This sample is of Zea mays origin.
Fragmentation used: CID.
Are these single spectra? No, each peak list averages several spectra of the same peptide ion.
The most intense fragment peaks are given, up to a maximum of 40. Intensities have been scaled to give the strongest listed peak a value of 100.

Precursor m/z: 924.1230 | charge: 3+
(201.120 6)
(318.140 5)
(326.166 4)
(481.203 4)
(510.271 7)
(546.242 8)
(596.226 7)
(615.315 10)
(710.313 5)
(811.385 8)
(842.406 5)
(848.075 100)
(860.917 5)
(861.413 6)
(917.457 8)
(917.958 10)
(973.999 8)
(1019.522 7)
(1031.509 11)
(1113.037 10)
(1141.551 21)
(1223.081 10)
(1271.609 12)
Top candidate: DLPYGYDILVENLMDPAHVPYAHK (0.90)
Modified residues: none
Formula: C128H188N30O37S
Theoretical neutral mass: 2769.3472 Da
Interpreted peaks: y5 = 615.315 | y9 = 1019.522 | y9^2 = 510.271 | y14^2 = 811.385 | y15^2 +V = 860.917 | y16^2 +L = 917.457 | y17^2 +I = 973.999 | y18^2 +D = 1031.509 | y19^2 +Y = 1113.037 | y20^2 +G = 1141.551 | y21^2 +Y = 1223.081 | y22^2 +P = 1271.609 | y22^3 = 848.075 | b3 +DLP = 326.166 | b5 +YG = 546.242 | a2 = 201.120 | int. PYG = 318.140 | int. PYGY = 481.203 | int. PYGYD = 596.226 | y15^2 M+1 = 861.413 | y16^2 M+1 = 917.958